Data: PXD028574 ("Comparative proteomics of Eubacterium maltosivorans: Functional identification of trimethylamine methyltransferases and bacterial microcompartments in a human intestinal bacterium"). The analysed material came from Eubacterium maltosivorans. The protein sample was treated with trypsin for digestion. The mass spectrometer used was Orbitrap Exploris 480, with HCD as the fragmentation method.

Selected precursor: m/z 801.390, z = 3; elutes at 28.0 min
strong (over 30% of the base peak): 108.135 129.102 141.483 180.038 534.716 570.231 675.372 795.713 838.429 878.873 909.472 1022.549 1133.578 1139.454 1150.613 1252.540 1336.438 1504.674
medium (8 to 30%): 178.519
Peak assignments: {"675.372": "y6", "838.429": "y7", "909.472": "y8", "1022.549": "y9", "1150.613": "y10", "534.716": "b9++", "1139.454": "b10", "570.231": "b10++", "1252.540": "b11", "129.102": "y1-H2O", "1133.578": "y10-NH3", "795.713": "p-NH3+++"}
Candidates, best first:
- KNM[Oxidation]DVDGYEAIQLAYGDVKEK	90%
PTMs: oxidation on M3; Formula: C104H164N26O37S; Explained intensity: 76%; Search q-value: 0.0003; Organism: Eubacterium maltosivorans